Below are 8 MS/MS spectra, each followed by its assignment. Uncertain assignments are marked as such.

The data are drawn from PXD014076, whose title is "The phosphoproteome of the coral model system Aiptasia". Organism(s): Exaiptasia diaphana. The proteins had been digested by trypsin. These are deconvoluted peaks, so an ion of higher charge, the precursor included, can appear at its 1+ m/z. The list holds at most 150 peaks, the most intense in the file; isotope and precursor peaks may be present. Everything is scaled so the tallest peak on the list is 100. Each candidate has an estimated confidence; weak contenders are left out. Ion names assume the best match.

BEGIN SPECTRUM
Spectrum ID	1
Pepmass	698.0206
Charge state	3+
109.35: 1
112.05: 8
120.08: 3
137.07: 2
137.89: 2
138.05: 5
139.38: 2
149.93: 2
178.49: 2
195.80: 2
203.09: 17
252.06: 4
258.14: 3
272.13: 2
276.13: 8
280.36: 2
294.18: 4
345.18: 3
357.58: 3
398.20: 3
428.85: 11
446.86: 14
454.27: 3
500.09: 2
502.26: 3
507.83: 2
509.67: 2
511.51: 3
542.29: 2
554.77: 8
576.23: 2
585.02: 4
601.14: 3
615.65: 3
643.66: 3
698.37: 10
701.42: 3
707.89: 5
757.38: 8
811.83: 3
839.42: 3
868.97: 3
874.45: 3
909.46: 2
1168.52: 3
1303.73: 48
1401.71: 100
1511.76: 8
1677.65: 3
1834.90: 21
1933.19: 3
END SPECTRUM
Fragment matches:
502.26: y4
554.77: y9²⁺
1401.71: y12
874.45: y15²⁺
1834.90: y16
258.14: b3
345.18: b4
1303.73: y12-H3PO4
1511.76: y13-H2O
868.97: y16-H3PO4²⁺
398.20: b5-H2O
276.13: FQ internal
294.18: PPV internal
120.08: F immonium
Likeliest peptide: SGISAFQPPVPTLKS(ph)PTER
Match confidence: more likely than not, 80%
Lower-ranked matches: SGISAFQPPVPT(ph)LKSPTER (less likely, 5%)
These differ only in where the modification sits.

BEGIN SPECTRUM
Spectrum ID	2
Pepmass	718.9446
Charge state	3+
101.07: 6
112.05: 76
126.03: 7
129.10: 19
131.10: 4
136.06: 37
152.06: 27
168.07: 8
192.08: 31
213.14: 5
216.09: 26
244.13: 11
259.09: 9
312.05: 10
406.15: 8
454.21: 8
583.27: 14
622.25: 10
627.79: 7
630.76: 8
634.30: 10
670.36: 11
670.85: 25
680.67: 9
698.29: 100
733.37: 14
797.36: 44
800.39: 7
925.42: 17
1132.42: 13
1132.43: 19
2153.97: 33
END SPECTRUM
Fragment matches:
583.27: y4
698.29: y5
797.36: y6
925.42: y7
244.13: b2
634.30: y5-CH4SO
454.21: y7-H2O²⁺
1132.43: b10-H3PO4
630.76: b11-H3PO4²⁺
101.07: Q immonium
Likeliest peptide: KDPS(ph)PTNS(ph)NEQVDFM(ox)NR
Match confidence: about even, 60%
Lower-ranked matches: KDPS(ph)PT(ph)NSNEQVDFM(ox)NR (less likely, 20%); KDPSPT(ph)NS(ph)NEQVDFM(ox)NR (less likely, 5%)
These differ only in where the modification sits.
Source protein: b(0,+)-type amino acid transporter 1 (A0A913X7I4)

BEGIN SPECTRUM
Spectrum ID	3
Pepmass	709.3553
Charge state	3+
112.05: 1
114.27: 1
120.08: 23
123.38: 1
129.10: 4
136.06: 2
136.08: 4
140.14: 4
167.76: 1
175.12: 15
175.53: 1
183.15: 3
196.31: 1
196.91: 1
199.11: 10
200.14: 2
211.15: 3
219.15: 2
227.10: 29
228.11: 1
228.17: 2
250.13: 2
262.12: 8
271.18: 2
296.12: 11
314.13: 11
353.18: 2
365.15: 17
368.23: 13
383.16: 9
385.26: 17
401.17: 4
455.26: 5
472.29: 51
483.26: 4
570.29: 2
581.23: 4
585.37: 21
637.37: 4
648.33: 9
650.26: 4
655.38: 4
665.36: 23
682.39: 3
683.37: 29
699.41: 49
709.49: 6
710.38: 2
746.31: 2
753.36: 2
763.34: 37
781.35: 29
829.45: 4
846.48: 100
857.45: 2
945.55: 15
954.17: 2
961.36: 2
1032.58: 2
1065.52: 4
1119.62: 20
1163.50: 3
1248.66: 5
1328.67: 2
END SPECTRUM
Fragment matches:
175.12: y1
385.26: y3
472.29: y4
585.37: y5
699.41: y6
846.48: y7
945.55: y8
1032.58: y9
1119.62: y10
1248.66: y11
228.17: b2
581.23: b5
781.35: b7
271.18: y2-NH3
455.26: y4-NH3
682.39: y6-NH3
829.45: y7-NH3
857.45: y16-H2O²⁺
211.15: b2-NH3
368.23: b4-H3PO4
483.26: b5-H3PO4
570.29: b6-H3PO4
650.26: b6-H2O
683.37: b7-H3PO4
763.34: b7-H2O
1163.50: b11-H2O
753.36: a7
199.11: PE-CO internal
227.10: PE internal
262.12: FN internal
296.12: PES-H2O internal
314.13: PES internal
401.17: PESS internal
120.08: F immonium
228.11: PE internal+i
Likeliest peptide: KVS(ph)ADSIPESSVFNISPLR
Match confidence: almost certain, 99%
Chemical formula: C90H149N24O33P
Calculated mass: 2125.0457 Da
Error: -0.7 ppm
Source protein: Shootin-1 (A0A913WSD3)
Order not fixed by the main ion series: K1-V2, S3-D5, S6-I7, P17-L18

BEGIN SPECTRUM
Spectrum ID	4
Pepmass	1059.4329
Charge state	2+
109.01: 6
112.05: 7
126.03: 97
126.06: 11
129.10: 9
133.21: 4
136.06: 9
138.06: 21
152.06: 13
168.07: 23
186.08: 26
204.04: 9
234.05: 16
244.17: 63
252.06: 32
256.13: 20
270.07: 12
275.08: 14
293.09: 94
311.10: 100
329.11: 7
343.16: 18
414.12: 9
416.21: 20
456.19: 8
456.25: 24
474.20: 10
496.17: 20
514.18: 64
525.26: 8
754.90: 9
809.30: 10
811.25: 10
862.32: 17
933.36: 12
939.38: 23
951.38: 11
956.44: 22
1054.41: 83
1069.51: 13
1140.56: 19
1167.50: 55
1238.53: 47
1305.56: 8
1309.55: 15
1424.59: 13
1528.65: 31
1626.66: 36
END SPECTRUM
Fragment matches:
244.17: y2
456.25: y4
939.38: y8
1054.41: y9
1167.50: y10
1238.53: y11
1309.55: y12
1424.59: y13
1626.66: y15
809.30: b8
951.38: b10
129.10: y1-H2O
525.26: y5-H3PO4
956.44: y9-H3PO4
1069.51: y10-H3PO4
1140.56: y11-H3PO4
1528.65: y15-H3PO4
256.13: b3-H2O
343.16: b4-H2O
474.20: b5-H2O
862.32: b9-H2O
933.36: b10-H2O
Likeliest peptide: ATTSMSDDAAIDSTQS(ph)PDPK
Match confidence: highly likely, 95%
Chemical formula: C81H133N22O40PS
Calculated mass: 2116.8508 Da
Error: +0.2 ppm
Order not fixed by the main ion series: A1-M5, S6-D7, S13-S16, P17-D18, P19-K20

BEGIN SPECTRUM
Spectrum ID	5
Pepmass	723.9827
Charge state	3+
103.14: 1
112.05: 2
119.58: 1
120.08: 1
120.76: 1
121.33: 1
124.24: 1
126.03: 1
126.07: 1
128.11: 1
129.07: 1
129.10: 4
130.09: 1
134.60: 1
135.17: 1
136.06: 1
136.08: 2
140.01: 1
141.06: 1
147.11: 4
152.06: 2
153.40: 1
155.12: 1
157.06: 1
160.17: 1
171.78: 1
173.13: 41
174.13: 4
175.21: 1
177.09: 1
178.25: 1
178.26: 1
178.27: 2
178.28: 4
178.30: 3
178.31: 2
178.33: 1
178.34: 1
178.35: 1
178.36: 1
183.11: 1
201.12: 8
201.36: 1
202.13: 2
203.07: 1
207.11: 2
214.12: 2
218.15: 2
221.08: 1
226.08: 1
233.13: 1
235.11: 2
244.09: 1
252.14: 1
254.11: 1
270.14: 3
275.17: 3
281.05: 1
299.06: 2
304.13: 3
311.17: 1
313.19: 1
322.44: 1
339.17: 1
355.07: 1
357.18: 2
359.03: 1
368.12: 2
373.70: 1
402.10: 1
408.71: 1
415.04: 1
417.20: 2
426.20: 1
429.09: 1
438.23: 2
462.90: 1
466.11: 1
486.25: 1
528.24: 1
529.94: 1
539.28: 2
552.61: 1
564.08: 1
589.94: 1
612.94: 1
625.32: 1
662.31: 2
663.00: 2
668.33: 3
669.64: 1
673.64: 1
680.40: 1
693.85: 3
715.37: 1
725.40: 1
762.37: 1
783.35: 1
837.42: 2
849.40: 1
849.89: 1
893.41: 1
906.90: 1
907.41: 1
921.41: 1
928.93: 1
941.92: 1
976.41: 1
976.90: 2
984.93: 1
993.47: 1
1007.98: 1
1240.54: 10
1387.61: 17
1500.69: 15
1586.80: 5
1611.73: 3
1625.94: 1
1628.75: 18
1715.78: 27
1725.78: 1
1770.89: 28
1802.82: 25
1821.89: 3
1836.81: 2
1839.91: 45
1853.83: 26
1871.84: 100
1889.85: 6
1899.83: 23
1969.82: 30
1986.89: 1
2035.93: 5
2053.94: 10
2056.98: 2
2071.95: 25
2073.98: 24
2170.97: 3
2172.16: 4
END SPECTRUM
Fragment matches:
147.11: y1
218.15: y2
275.17: y3
438.23: y4
539.28: y5
270.14: y5²⁺
668.33: y6
783.35: y7
1240.54: y11
1500.69: y13
1628.75: y14
1715.78: y15
1802.82: y16
1969.82: y17
201.12: b2
368.12: b3
976.90: b17²⁺
129.10: y1-H2O
130.09: y1-NH3
1611.73: y14-NH3
849.40: y15-H2O²⁺
1871.84: y17-H3PO4
976.41: y17-H2O²⁺
183.11: b2-H2O
357.18: b4-H3PO4
173.13: a2
129.07: GA internal
120.08: F immonium
136.08: Y immonium
174.13: a2+i
202.13: b2+i
849.89: y15-H2O²⁺+i
Likeliest peptide: SIS(ph)SSQLFGERDDETYGAK
Match confidence: more likely than not, 70%
Lower-ranked matches: S(ph)ISSSQLFGERDDETYGAK (less likely, 15%); SISS(ph)SQLFGERDDETYGAK (less likely, 10%)
These differ only in where the modification sits.
Source protein: Arf-GAP domain-containing protein (A0A913XD91)

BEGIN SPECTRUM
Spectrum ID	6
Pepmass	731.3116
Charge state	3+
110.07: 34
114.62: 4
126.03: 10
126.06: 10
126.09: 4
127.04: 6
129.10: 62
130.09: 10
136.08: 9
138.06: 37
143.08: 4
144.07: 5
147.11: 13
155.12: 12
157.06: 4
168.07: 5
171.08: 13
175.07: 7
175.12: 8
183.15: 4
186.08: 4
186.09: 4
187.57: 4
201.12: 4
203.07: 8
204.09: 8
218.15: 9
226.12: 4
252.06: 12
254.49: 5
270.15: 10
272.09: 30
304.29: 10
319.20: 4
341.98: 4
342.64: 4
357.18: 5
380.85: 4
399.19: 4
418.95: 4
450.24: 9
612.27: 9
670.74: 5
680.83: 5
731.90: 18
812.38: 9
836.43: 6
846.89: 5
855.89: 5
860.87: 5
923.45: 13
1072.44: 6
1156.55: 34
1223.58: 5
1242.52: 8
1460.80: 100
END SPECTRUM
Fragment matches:
147.11: y1
218.15: y2
319.20: y3
450.24: y4
923.45: y8
680.83: y12²⁺
203.07: b2
129.10: y1-H2O
130.09: y1-NH3
201.12: y2-NH3
846.89: y15-NH3²⁺
272.09: b3-H3PO4
1072.44: b10-H3PO4
175.07: a2
110.07: H immonium
Likeliest peptide: SDS(ph)LSFDHSNVSEKEMTAK
Match confidence: more likely than not, 65%
Lower-ranked matches: SDSLS(ph)FDHSNVSEKEMTAK (less likely, 30%)
These differ only in where the modification sits.
Source protein: BRCT domain-containing protein (A0A913X2B0)

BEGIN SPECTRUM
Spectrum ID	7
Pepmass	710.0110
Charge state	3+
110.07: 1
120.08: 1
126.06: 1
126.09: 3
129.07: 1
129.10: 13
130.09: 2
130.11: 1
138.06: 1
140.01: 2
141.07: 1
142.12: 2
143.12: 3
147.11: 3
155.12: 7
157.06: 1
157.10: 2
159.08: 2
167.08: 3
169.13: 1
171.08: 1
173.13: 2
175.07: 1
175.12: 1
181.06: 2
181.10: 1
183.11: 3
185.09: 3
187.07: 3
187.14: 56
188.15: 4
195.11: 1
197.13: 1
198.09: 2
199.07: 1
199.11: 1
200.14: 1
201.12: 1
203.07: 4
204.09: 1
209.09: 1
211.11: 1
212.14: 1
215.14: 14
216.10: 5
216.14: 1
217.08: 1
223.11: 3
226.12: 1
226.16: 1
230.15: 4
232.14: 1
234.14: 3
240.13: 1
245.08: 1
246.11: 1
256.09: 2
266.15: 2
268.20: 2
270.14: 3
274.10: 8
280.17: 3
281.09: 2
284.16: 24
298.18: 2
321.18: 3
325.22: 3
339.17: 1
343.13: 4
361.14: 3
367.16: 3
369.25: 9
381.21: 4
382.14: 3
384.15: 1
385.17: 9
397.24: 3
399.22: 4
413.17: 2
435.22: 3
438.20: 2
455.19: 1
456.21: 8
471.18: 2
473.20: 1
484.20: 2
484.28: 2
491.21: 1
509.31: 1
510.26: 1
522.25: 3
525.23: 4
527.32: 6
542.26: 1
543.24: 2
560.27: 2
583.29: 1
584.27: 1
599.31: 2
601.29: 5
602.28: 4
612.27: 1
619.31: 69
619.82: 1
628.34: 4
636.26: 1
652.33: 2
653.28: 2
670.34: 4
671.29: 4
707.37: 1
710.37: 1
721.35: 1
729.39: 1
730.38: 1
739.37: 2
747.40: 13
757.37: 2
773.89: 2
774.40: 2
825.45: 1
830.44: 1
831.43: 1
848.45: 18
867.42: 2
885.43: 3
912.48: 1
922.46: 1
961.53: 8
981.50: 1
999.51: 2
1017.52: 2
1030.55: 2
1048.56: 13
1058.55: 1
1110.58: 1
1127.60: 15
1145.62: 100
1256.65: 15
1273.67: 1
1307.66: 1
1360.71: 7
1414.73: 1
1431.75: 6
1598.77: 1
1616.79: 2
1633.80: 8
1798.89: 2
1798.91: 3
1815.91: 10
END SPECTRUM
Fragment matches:
147.11: y1
234.14: y2
321.18: y3
435.22: y4
522.25: y5
619.31: y6
747.40: y7
848.45: y8
961.53: y9
1048.56: y10
1145.62: y11
1273.67: y12
1360.71: y13
1431.75: y14
773.89: y15²⁺
1633.80: y16
215.14: b2
382.14: b3
129.10: y1-H2O
130.09: y1-NH3
601.29: y6-H2O
602.28: y6-NH3
729.39: y7-H2O
730.38: y7-NH3
830.44: y8-H2O
831.43: y8-NH3
1030.55: y10-H2O
1127.60: y11-H2O
1256.65: y12-NH3
628.34: y12-H2O²⁺
1414.73: y14-NH3
707.37: y14-H2O²⁺
1616.79: y16-NH3
1815.91: y18-H3PO4
197.13: b2-H2O
284.16: b3-H3PO4
397.24: b4-H3PO4
484.28: b5-H3PO4
599.31: b6-H3PO4
670.34: b7-H3PO4
757.37: b8-H3PO4
885.43: b9-H3PO4
187.14: a2
141.07: AS-H2O internal
157.06: SS-H2O internal
157.10: PS-CO internal
159.08: AS internal
167.08: PS-H2O internal
173.13: LS-CO internal
175.07: SS internal
183.11: LS-H2O internal
185.09: PS internal
187.07: DA internal
198.09: SQ-H2O internal
201.12: LS internal
203.07: SD internal
212.14: TK-H2O internal
216.10: SQ internal
226.12: QP internal
226.16: KP internal
230.15: TK internal
256.09: SDA-H2O internal
274.10: SDA internal
280.17: PSL-H2O internal
281.09: LS(ph) internal
298.18: PSL internal
361.14: SDAS internal
399.22: PSLT internal
473.20: PSNSS internal
527.32: PSLTK internal
130.11: y1-H2O+i
188.15: a2+i
216.14: b2+i
Likeliest peptide: TLS(ph)LSDASQPSLTKPSNSSK
Match confidence: almost certain, 98%
Chemical formula: C85H147N24O37P
Calculated mass: 2127.0097 Da
Error: +0.7 ppm
Source protein: ATP-citrate synthase (A0A913YSN1)
Order not fixed by the main ion series: T1-L2

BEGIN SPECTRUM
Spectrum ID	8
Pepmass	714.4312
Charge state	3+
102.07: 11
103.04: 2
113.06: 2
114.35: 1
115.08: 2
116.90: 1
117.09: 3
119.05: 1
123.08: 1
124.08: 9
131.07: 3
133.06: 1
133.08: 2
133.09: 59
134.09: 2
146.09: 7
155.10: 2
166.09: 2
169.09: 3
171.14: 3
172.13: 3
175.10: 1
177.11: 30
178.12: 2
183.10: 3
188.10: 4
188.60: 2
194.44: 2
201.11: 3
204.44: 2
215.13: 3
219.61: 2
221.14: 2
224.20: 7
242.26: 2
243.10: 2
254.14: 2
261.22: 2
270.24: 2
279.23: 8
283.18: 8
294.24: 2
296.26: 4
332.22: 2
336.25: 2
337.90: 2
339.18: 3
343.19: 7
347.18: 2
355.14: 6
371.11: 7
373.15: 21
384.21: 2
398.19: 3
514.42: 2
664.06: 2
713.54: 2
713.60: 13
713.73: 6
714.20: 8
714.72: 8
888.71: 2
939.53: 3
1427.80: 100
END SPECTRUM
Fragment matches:
188.10: y3²⁺
188.60: y3²⁺+i
Likeliest peptide: LFNAIVLSKLEVLGLRNNK
Match confidence: about even, 60%
Lower-ranked matches: other (about even, 40%)